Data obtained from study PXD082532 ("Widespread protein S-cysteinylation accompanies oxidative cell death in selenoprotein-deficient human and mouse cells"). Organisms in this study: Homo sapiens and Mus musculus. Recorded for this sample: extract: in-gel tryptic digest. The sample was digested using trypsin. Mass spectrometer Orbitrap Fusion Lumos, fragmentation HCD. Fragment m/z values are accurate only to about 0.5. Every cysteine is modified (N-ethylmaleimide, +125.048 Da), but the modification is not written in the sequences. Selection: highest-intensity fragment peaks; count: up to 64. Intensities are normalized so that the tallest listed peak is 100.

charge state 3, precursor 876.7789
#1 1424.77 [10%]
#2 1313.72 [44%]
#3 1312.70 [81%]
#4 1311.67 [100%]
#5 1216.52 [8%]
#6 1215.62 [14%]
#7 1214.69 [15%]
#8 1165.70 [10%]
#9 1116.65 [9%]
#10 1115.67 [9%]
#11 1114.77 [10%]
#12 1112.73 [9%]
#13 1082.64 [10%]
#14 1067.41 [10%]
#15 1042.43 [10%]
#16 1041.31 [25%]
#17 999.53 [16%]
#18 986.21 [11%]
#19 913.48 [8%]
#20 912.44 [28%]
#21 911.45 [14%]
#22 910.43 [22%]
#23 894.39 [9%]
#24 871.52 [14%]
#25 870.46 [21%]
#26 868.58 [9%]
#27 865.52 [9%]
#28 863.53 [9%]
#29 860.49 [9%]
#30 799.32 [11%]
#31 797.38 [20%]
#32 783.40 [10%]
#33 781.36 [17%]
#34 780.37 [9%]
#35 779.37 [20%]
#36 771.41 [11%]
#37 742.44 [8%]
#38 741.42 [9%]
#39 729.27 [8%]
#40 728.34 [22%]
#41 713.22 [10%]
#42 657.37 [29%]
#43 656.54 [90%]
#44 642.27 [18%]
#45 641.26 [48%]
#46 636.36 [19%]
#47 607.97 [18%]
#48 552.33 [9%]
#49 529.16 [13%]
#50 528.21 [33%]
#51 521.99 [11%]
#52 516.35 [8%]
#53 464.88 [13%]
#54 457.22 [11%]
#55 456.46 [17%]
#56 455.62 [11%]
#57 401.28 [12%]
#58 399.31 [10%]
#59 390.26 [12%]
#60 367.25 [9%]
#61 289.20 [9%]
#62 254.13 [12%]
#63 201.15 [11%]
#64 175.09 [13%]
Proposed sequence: CLDAISSLLYLPPEQQTDDLLR
Conf.: confident
Modifications: only the fixed ones
Organism: Homo sapiens
Observed mass: 2627.315 Da
Stretches of unproven order: C1-A4, S7-Y10, P13-Q15, Q16-T17
Peak assignments: y1 (175.09), y3^2 or a1 (201.15), y3 (401.28), y4 (516.35), b4 (528.21), b4 M+1 (529.16), y10^2 (607.97), b5 (641.26), b5 M+1 (642.27), y11^2 (656.54), y12^2 (713.22), b6 (728.34), b6 M+1 (729.27), b7-H2O (797.38), y7 (860.49), b8-H2O (910.43), b8-H2O M+1 (911.45), b17^2 (999.53), b19^2 (1114.77), y10 (1214.69), y10 M+1 (1215.62), y11 (1311.67), y11 M+1 (1312.70), y12 (1424.77)